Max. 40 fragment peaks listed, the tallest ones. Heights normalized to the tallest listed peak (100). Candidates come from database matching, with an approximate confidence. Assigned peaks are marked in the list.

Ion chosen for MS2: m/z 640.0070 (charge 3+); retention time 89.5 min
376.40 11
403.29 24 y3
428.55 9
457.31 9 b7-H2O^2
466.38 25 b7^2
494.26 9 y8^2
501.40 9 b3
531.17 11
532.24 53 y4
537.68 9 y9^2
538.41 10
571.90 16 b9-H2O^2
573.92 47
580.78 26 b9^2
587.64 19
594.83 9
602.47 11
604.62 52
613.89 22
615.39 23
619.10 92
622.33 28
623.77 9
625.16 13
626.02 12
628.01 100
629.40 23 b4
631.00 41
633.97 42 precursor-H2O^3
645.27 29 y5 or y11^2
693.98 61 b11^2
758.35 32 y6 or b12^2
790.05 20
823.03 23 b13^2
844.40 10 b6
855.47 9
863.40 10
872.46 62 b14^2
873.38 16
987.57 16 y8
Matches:
1. [TMT6plex]-SALQSQSNDLLEEVR, probability 0.99
PTMs: a TMT 6/10/11-plex tag on the N-terminus
Precursor error: -0.8 ppm
Bonds covered: 9 of 14
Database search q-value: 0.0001
From protein: A-kinase anchor protein 9 (Akap9, Q70FJ1)
Location: 503-517
Protein's organism: Mus musculus
Stretches of unproven order: S1-L3, S5-Q6, N8-D9

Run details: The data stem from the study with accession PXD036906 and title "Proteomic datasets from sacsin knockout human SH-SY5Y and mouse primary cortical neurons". The sample material stems from Mus musculus. enzyme=trypsin. Spectra were acquired by CID fragmentation. Fragments were measured at unit resolution, so match them within 0.5 m/z.